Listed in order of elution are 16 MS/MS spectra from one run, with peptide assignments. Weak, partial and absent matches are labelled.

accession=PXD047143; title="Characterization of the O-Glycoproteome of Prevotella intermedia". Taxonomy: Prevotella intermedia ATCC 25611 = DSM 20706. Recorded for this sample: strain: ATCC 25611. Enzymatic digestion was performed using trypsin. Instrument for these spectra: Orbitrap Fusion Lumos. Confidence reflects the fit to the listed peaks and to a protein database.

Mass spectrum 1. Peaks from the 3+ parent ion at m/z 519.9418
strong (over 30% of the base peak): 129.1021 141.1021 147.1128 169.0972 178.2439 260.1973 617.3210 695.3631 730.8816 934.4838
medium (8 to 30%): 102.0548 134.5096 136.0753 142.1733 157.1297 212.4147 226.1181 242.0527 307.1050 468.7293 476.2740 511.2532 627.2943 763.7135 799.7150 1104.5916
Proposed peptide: PAGVEGISENKSELK - 99%
Peak annotations:
102.0548: E immonium
129.1021: y1-H2O
141.1021: a2
147.1128: y1
169.0972: b2
226.1181: b3
260.1973: y2
476.2740: y4
511.2532: b6
617.3210: y11++
695.3631: y13++
730.8816: y14++
934.4838: y8
1104.5916: y10

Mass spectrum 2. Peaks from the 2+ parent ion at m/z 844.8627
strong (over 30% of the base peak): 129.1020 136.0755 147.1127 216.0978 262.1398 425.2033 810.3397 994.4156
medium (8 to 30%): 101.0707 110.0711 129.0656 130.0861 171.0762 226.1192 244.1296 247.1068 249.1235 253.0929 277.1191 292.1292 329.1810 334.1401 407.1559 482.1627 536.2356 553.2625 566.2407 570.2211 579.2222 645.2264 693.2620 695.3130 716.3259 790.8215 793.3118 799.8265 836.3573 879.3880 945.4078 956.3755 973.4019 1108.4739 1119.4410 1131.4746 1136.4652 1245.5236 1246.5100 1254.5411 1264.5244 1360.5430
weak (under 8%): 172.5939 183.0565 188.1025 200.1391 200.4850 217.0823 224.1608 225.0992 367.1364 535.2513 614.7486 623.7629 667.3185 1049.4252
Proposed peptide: TNLN[+0.9840]NHDYYQYDK - 50%; else TNLNN[+0.9840]HDYYQYDK - 45%
Localization is not certain.
Peak annotations (top candidate):
101.0707: Q immonium
110.0711: H immonium
129.1020: y1-H2O
130.0861: y1-NH3
136.0755: Y immonium
147.1127: y1
188.1025: a2
216.0978: b2
225.0992: internal HD-CO
244.1296: y2-H2O
253.0929: internal HD
262.1398: y2
292.1292: internal YQ
329.1810: b3
367.1364: internal N[+0.9840]NH
407.1559: internal QYD
425.2033: y3
482.1627: internal N[+0.9840]NHD
535.2513: y4-H2O
536.2356: y4-NH3
553.2625: y4
566.2407: y8++
570.2211: internal DYYQ
579.2222: internal HDYY
614.7486: y9-NH3++
623.7629: b10-H2O++
667.3185: a6
695.3130: b6
716.3259: y5
793.3118: b7-NH3
810.3397: b7
836.3573: parent-NH3++
879.3880: y6
945.4078: a8
956.3755: b8-NH3
973.4019: b8
994.4156: y7
1108.4739: a9
1119.4410: b9-NH3
1131.4746: y8
1136.4652: b9
1245.5236: y9
1246.5100: b10-H2O
1264.5244: b10
1360.5430: y10

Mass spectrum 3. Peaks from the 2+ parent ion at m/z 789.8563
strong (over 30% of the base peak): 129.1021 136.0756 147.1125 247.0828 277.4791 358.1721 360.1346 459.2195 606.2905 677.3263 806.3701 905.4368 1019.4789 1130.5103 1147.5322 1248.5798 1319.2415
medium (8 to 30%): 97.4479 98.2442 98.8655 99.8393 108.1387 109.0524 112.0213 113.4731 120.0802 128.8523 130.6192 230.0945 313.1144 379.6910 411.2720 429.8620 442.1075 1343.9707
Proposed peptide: GDGTTQNVEAFTGN[-17.0265]GK - 70%; else other - 30%
Peak annotations:
120.0802: F immonium
129.1021: y1-H2O
147.1125: y1
313.1144: b4-H2O
358.1721: y4
459.2195: y5
606.2905: y6
677.3263: y7
806.3701: y8
905.4368: y9
1019.4789: y10
1130.5103: y11-NH3
1147.5322: y11
1248.5798: y12

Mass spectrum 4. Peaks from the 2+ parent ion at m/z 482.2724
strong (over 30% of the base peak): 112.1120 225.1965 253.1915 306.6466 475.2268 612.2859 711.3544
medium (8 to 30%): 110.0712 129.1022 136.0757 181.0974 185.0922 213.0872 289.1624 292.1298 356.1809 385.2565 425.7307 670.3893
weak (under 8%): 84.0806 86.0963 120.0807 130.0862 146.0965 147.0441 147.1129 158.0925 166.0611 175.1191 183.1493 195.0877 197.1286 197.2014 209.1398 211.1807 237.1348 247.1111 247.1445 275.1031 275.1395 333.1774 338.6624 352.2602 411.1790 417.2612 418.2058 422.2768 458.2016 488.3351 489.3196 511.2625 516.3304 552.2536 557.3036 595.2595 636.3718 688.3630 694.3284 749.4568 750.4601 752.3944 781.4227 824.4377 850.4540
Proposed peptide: [+26.0157]-ILVHGEGGR - 65%; else other - 35%
Peak annotations:
86.0963: L/I immonium
110.0712: H immonium
112.1120: a1
158.0925: y1-NH3
175.1191: y1
195.0877: internal HG
209.1398: internal VH-CO
225.1965: a2
237.1348: internal VH
253.1915: b2
289.1624: y3
306.6466: y6++
352.2602: b3
356.1809: y7++
418.2058: y4
458.2016: y5-NH3
475.2268: y5
489.3196: b4
595.2595: y6-NH3
612.2859: y6
694.3284: y7-NH3
711.3544: y7
824.4377: y8

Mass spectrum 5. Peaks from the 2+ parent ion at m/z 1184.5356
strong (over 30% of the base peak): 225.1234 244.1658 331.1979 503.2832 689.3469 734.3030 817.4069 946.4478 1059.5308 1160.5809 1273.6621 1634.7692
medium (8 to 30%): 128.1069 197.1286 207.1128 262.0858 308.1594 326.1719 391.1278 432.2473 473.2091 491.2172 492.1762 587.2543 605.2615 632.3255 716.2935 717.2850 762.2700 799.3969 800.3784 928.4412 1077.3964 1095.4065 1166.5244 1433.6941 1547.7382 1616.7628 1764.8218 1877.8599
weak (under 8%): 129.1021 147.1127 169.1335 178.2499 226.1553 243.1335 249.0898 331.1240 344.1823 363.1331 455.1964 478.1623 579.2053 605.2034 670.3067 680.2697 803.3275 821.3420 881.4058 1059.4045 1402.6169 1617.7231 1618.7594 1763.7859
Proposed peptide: [+42.0106]-LSTM[+15.9949]NESNC[+57.0215]ITLEQGEATSPK - 70%; else other - 30%
Peak annotations:
128.1069: a1
129.1021: y1-H2O
147.1127: y1
225.1234: b2-H2O
226.1553: y2-H2O
243.1335: b2
244.1658: y2
249.0898: internal TM[+15.9949]
262.0858: internal M[+15.9949]N
326.1719: b3-H2O
331.1240: internal NES
331.1979: y3
344.1823: b3
363.1331: internal TM[+15.9949]N
391.1278: internal M[+15.9949]NE
432.2473: y4
473.2091: b4-H2O
478.1623: internal M[+15.9949]NES
491.2172: b4
492.1762: internal TM[+15.9949]NE
503.2832: y5
587.2543: b5-H2O
605.2615: b5
632.3255: y6
670.3067: b6-CH4SO
689.3469: y7
716.2935: b6-H2O
734.3030: b6
799.3969: y8-H2O
800.3784: y8-NH3
803.3275: b7-H2O
817.4069: y8
821.3420: b7
928.4412: y9-H2O
946.4478: y9
1059.5308: y10
1077.3964: b9-H2O
1095.4065: b9
1160.5809: y11
1273.6621: y12
1433.6941: y13
1547.7382: y14
1616.7628: y15-H2O
1634.7692: y15
1877.8599: y17

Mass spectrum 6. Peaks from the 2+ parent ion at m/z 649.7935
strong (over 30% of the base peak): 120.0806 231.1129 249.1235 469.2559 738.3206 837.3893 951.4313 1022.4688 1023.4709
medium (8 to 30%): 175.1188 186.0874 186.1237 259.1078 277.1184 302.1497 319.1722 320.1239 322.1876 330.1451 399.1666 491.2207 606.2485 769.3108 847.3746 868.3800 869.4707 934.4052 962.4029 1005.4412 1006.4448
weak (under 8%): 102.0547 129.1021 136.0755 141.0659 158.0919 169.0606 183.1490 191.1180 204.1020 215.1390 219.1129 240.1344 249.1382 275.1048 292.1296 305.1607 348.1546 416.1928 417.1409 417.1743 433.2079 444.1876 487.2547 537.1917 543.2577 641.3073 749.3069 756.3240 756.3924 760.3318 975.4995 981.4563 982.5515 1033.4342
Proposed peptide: EFANVN[-17.0265]GDFFR - 75%; else other - 25%
Peak annotations:
102.0547: a1
120.0806: F immonium
158.0919: y1-NH3
175.1188: y1
186.0874: internal AN
191.1180: internal FA-CO
219.1129: internal FA
249.1235: a2
259.1078: b2-H2O
277.1184: b2
305.1607: y2-NH3
320.1239: internal GDF
322.1876: y2
330.1451: b3-H2O
348.1546: b3
417.1409: internal N[-17.0265]GDF
444.1876: b4-H2O
469.2559: y3
543.2577: b5-H2O
641.3073: y5
738.3206: y6
837.3893: y7
934.4052: y8-NH3
951.4313: y8
1005.4412: y9-NH3
1006.4448: y9-NH3 M+1
1022.4688: y9
1023.4709: y9 M+1

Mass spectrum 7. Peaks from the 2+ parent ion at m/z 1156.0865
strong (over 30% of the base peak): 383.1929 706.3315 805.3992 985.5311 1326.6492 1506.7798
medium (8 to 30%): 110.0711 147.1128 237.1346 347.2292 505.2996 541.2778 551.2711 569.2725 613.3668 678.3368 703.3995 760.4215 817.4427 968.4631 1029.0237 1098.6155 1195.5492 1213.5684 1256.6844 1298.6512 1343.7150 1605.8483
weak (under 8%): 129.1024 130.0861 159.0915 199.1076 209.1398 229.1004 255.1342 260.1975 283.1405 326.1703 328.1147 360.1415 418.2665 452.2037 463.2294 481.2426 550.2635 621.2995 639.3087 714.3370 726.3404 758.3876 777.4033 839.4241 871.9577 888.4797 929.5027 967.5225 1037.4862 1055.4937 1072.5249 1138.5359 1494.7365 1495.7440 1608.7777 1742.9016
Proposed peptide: [+26.0157]-IDAGWHVYSTGLPAGGPTSASIK - 90%
Peak annotations:
110.0711: H immonium
129.1024: y1-H2O
130.0861: y1-NH3
147.1128: y1
159.0915: W immonium
199.1076: internal PT
209.1398: internal HV-CO
237.1346: internal HV
255.1342: b2
260.1975: y2
283.1405: internal PAGG
326.1703: b3
347.2292: y3
383.1929: b4
418.2665: y4
452.2037: internal AGWH
481.2426: internal PAGGPT
505.2996: y5
541.2778: a5
569.2725: b5
678.3368: a6
703.3995: y7
706.3315: b6
760.4215: y8
777.4033: a7
805.3992: b7
817.4427: y9
871.9577: y18++
888.4797: y10
967.5225: y11-H2O
968.4631: b8
985.5311: y11
1029.0237: y21++
1037.4862: b9-H2O
1055.4937: b9
1098.6155: y12
1138.5359: b10-H2O
1195.5492: b11-H2O
1213.5684: b11
1256.6844: y14
1298.6512: a12
1326.6492: b12
1343.7150: y15
1494.7365: b14
1495.7440: b14 M+1
1506.7798: y16
1605.8483: y17
1608.7777: b16
1742.9016: y18

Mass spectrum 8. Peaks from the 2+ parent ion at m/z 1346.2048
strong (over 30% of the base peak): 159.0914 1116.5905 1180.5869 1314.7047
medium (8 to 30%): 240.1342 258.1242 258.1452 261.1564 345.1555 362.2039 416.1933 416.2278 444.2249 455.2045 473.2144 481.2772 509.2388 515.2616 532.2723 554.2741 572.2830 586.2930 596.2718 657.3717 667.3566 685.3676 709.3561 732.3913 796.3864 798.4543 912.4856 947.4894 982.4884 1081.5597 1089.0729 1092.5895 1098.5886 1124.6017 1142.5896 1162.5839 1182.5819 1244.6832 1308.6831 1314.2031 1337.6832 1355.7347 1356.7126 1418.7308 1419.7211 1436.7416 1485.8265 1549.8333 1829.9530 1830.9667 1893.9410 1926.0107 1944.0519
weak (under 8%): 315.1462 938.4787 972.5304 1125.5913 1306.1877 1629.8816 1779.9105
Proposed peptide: VSAWAGIINSE[+14.0157]LQKPTSVSLSM[+15.9949]TNK - 90%
Peak annotations:
159.0914: W immonium
240.1342: b3-H2O
258.1242: internal AW
258.1452: b3
261.1564: y2
315.1462: internal WAG
345.1555: internal SAW
362.2039: y3
416.1933: internal SAWA
416.2278: a4
444.2249: b4
509.2388: y4
515.2616: b5
532.2723: y5-CH4SO
554.2741: b6-H2O
572.2830: b6
596.2718: y5
657.3717: a7
667.3566: b7-H2O
685.3676: b7
709.3561: y6
732.3913: y7-CH4SO
796.3864: y7
798.4543: b8
938.4787: y17-H2O++
947.4894: y17++
982.4884: y9
1089.0729: y20++
1116.5905: y11-CH4SO
1124.6017: y21++
1142.5896: b11
1162.5839: y11-H2O
1180.5869: y11
1244.6832: y12-CH4SO
1308.6831: y12
1314.2031: parent-CH4SO++
1314.7047: parent-CH4SO++ M+1
1337.6832: parent-NH3++
1418.7308: y13-H2O
1419.7211: y13-NH3
1436.7416: y13
1485.8265: y14-CH4SO
1549.8333: y14
1779.9105: y16
1829.9530: y17-CH4SO
1830.9667: y17-CH4SO M+1

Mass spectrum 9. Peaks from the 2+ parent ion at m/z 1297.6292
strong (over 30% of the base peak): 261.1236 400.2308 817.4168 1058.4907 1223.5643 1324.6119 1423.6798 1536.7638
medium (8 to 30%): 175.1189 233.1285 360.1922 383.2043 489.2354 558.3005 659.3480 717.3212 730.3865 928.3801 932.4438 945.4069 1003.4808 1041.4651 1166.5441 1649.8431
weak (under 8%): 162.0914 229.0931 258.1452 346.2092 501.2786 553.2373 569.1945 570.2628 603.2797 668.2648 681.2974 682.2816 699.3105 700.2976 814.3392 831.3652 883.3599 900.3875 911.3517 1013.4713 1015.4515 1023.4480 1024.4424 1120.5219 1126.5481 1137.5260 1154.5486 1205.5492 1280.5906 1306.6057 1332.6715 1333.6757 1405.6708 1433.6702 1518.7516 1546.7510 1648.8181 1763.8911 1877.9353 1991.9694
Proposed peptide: [+26.0157]-YAVENNNNLLVTGYADSATGTPQR - 55%; else other - 45%
Peak annotations:
162.0914: a1
175.1189: y1
229.0931: internal NN
233.1285: a2
258.1452: internal VTG
261.1236: b2
360.1922: b3
383.2043: y3-NH3
400.2308: y3
489.2354: b4
501.2786: y4
558.3005: y5
603.2797: b5
659.3480: y6
699.3105: b6-H2O
700.2976: b6-NH3
717.3212: b6
730.3865: y7
814.3392: b7-NH3
817.4168: y8
831.3652: b7
928.3801: b8-NH3
932.4438: y9
945.4069: b8
1003.4808: y10
1041.4651: b9-NH3
1058.4907: b9
1154.5486: b10-NH3
1166.5441: y11
1205.5492: y12-H2O
1223.5643: y12
1306.6057: y13-H2O
1324.6119: y13
1405.6708: y14-H2O
1423.6798: y14
1518.7516: y15-H2O
1536.7638: y15
1649.8431: y16
1763.8911: y17
1877.9353: y18
1991.9694: y19

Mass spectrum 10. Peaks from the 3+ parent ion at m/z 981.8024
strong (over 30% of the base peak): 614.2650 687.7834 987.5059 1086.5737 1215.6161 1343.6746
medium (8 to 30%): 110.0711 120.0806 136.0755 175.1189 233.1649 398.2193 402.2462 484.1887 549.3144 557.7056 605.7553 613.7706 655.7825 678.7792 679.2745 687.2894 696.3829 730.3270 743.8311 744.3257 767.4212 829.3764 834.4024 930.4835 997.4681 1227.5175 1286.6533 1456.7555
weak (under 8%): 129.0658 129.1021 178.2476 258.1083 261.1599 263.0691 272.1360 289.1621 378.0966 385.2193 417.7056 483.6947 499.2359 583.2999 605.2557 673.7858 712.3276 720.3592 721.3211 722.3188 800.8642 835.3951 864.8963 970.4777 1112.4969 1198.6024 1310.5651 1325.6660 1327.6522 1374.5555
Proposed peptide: FLHANHNYN[+0.9840]DM[+15.9949]LLGAEVGYAFFINR - 98%
Peak annotations:
110.0711: H immonium
120.0806: F immonium
129.0658: internal GA
136.0755: Y immonium
175.1189: y1
233.1649: a2
258.1083: internal GAE
261.1599: b2
263.0691: internal DM[+15.9949]
272.1360: y2-NH3
289.1621: y2
378.0966: internal N[+0.9840]DM[+15.9949]
385.2193: y3-NH3
398.2193: b3
402.2462: y3
417.7056: b7++
499.2359: b8++
549.3144: y4
583.2999: b5
605.2557: b10-H2O++
605.7553: b10-NH3++
614.2650: b10++
678.7792: b11-H2O++
679.2745: b11-NH3++
687.7834: b11++
696.3829: y5
720.3592: b6
744.3257: b12++
767.4212: y6
800.8642: b13++
829.3764: b14++
834.4024: b7
864.8963: b15++
930.4835: y7
970.4777: y8-NH3
987.5059: y8
997.4681: b8
1086.5737: y9
1112.4969: b9
1215.6161: y10
1227.5175: b10
1286.6533: y11
1310.5651: b11-CH4SO
1325.6660: y12-H2O
1343.6746: y12
1374.5555: b11
1456.7555: y13

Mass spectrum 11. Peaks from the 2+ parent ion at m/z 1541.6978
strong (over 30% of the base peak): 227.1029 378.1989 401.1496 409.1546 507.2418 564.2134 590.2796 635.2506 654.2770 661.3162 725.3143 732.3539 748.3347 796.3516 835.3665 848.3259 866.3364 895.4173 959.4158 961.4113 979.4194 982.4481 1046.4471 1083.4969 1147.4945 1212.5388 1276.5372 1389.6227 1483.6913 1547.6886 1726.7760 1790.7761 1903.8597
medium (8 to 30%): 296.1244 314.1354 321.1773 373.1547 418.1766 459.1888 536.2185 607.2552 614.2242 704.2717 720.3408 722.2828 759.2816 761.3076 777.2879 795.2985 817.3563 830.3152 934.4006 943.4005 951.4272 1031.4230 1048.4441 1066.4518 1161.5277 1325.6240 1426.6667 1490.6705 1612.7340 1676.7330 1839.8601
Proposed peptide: GSSPEC[+71.0371]YAISLLNEGTIETSYAAM[+15.9949]EGSSK - 70%; else other - 30%
Peak annotations:
227.1029: internal PE
296.1244: internal SPE-H2O
314.1354: internal SPE
321.1773: y3
378.1989: y4
401.1496: internal PEC[+71.0371]
409.1546: internal C[+71.0371]YA
507.2418: y5
564.2134: internal PEC[+71.0371]Y
590.2796: y6-CH4SO
614.2242: b6-H2O
635.2506: internal PEC[+71.0371]YA
654.2770: y6
661.3162: y7-CH4SO
725.3143: y7
732.3539: y8-CH4SO
748.3347: internal PEC[+71.0371]YAI
777.2879: b7-H2O
795.2985: b7
796.3516: y8
848.3259: b8-H2O
866.3364: b8
895.4173: y9-CH4SO
951.4272: a9
959.4158: y9
961.4113: b9-H2O
979.4194: b9
982.4481: y10-CH4SO
1046.4471: y10
1048.4441: b10-H2O
1066.4518: b10
1083.4969: y11-CH4SO
1147.4945: y11
1161.5277: b11-H2O
1212.5388: y12-CH4SO
1276.5372: y12
1325.6240: y13-CH4SO
1389.6227: y13
1426.6667: y14-CH4SO
1483.6913: y15-CH4SO
1490.6705: y14
1547.6886: y15
1612.7340: y16-CH4SO
1676.7330: y16
1726.7760: y17-CH4SO
1790.7761: y17
1839.8601: y18-CH4SO
1903.8597: y18

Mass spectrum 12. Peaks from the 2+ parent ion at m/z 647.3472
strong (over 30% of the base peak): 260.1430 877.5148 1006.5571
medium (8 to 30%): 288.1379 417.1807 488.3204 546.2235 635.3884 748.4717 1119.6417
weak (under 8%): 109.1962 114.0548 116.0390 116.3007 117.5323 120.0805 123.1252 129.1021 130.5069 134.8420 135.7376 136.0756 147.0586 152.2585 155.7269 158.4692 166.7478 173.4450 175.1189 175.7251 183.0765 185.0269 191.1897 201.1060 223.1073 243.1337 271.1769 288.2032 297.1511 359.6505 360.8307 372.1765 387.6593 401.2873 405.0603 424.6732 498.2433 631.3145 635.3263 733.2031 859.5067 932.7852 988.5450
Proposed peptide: [+43.0058]-MLEELFSLIR - 85%; else other - 15%
Peak annotations:
120.0805: F immonium
147.0586: a1
175.1189: y1
243.1337: internal LE
260.1430: a2
271.1769: y2-NH3
288.1379: b2
288.2032: y2
372.1765: internal LEE
401.2873: y3
417.1807: b3
488.3204: y4
546.2235: b4
635.3884: y5
748.4717: y6
859.5067: y7-H2O
877.5148: y7
988.5450: y8-H2O
1006.5571: y8
1119.6417: y9

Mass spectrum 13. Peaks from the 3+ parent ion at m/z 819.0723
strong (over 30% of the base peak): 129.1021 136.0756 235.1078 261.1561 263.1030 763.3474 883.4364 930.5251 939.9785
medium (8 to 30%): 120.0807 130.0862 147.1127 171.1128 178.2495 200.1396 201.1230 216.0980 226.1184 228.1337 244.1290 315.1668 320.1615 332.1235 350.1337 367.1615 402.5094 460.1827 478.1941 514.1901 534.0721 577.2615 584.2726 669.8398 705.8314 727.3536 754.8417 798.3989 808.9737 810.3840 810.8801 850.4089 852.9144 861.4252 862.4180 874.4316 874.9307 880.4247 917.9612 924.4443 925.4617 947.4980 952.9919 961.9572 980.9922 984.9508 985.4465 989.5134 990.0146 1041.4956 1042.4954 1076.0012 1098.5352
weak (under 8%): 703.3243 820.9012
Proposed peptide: DFSQVIPSNIGLTDPTTSGLINK with a calcium ion in place of two protons (+37.947 Da) (unlocalised) - 40%; else other - 60%
Peak annotations:
120.0807: F immonium
129.1021: y1-H2O
130.0862: y1-NH3
147.1127: y1
171.1128: internal IG
200.1396: internal QV-CO
216.0980: internal SQ
228.1337: internal QV
235.1078: a2
244.1290: y2-NH3
261.1561: y2
263.1030: b2
315.1668: internal SQV
332.1235: b3-H2O
350.1337: b3
460.1827: b4-H2O
478.1941: b4
577.2615: b5
874.4316: b8
874.9307: y17-NH3++
883.4364: y17++
930.5251: y9
939.9785: y18++
980.9922: y19-NH3++
989.5134: y19++
990.0146: y19++ M+1

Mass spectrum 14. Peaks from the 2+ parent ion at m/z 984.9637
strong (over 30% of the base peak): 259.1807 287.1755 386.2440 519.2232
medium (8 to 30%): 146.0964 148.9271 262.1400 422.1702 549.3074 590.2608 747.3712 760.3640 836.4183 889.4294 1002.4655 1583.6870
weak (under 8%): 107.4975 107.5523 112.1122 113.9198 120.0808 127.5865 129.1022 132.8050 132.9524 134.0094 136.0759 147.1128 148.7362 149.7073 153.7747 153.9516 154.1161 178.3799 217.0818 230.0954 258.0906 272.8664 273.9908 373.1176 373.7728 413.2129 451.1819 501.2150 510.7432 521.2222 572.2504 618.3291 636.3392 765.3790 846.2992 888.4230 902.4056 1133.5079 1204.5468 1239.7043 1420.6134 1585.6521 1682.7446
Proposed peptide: [+26.0157]-LFVYSEAMNQGLAPC[+57.0215]DK - 90%
Peak annotations:
112.1122: a1
120.0808: F immonium
129.1022: y1-H2O
136.0759: Y immonium
147.1128: y1
217.0818: internal SE
230.0954: internal PC[+57.0215]-CO
258.0906: internal PC[+57.0215]
259.1807: a2
262.1400: y2
287.1755: b2
373.1176: internal PC[+57.0215]D
386.2440: b3
413.2129: internal NQGL
422.1702: y3
451.1819: internal YSEA
501.2150: y4-H2O
519.2232: y4
549.3074: b4
572.2504: y5-H2O
590.2608: y5
618.3291: b5-H2O
636.3392: b5
747.3712: b6-H2O
760.3640: y7
765.3790: b6
836.4183: b7
888.4230: y8
1002.4655: y9
1133.5079: y10
1204.5468: y11
1420.6134: y13
1583.6870: y14
1682.7446: y15

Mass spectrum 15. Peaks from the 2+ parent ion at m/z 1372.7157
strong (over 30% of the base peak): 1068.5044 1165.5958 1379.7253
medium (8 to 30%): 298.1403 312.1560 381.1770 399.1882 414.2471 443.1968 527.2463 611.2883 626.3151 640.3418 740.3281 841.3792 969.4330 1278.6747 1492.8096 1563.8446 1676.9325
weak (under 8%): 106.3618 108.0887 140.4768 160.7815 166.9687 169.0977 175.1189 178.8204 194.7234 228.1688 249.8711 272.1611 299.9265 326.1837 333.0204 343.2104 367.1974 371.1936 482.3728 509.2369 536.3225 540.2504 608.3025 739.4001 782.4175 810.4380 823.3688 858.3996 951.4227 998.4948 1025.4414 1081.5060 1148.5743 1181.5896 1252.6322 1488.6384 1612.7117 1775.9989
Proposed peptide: [+26.0157]-IGDMPAETQVLALTIPANTAAPEAPAR - 90%
Peak annotations:
169.0977: internal PA
175.1189: y1
298.1403: internal PAE
312.1560: b3
326.1837: y3-NH3
343.2104: y3
399.1882: internal PAET
414.2471: y4
443.1968: b4
527.2463: internal PAETQ
540.2504: b5
611.2883: b6
626.3151: internal PAETQV
640.3418: y6
740.3281: b7
782.4175: y8
823.3688: b8-H2O
841.3792: b8
951.4227: b9-H2O
969.4330: b9
1068.5044: b10
1148.5743: y12-NH3
1165.5958: y12
1181.5896: b11
1252.6322: b12
1278.6747: y13
1379.7253: y14
1492.8096: y15
1563.8446: y16
1676.9325: y17
1775.9989: y18

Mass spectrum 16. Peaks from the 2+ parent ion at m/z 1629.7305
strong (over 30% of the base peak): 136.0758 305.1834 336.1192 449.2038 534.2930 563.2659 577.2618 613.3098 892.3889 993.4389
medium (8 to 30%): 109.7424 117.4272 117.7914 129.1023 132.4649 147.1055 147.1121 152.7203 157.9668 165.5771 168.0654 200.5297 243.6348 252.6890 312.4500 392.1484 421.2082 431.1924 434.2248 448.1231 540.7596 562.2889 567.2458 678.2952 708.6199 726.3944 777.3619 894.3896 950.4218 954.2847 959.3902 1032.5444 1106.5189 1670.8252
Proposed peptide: LN[+0.9840]GYIQYNYDGM[+15.9949]ELTDMLITDVDEETGK selected as M+1 - 90%
Peak annotations:
129.1023: y1-H2O
136.0758: Y immonium
147.1121: y1
305.1834: y3
336.1192: internal N[+0.9840]GY
421.2082: a4
431.1924: b4-H2O
434.2248: y4
449.2038: b4
534.2930: a5
562.2889: b5
563.2659: y5
678.2952: y6
777.3619: y7
892.3889: y8
950.4218: b8-NH3
993.4389: y9
1106.5189: y10